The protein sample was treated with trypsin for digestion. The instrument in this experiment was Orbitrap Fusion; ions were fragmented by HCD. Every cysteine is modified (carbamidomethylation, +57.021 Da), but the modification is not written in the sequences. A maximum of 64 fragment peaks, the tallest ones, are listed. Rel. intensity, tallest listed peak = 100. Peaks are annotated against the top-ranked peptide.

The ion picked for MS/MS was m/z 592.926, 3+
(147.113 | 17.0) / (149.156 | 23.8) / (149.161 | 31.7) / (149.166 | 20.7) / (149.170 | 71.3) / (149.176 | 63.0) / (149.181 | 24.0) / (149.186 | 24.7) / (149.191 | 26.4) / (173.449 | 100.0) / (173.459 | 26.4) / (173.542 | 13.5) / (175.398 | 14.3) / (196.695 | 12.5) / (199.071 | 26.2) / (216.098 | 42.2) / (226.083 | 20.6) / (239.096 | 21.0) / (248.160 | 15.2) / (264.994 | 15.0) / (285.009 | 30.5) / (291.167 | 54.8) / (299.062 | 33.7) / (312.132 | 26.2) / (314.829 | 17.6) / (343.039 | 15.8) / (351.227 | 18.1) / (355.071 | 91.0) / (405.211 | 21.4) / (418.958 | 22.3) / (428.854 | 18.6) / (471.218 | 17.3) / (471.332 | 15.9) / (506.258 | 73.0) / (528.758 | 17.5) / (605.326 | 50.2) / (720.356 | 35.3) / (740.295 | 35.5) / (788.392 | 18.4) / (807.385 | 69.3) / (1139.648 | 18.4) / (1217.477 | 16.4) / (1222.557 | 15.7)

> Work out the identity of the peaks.
y1	147.11
y3	291.17
y4	405.21
y5	506.26
y6	605.33
y7	720.36
y8	807.39
y12	1222.56
b7	740.30
b2-H2O	226.08
a2	216.10
internal-SSH	312.13

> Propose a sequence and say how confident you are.
NESSHANTESDVTNSGK (98%)

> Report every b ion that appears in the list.
b7.

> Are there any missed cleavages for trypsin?
There are none.

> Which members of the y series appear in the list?
y1, y3, y4, y5, y6, y7, y8 and y12.

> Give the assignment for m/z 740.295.
m/z 740.295, ion b7, the first 7 residues (NESSHAN), charge 1+.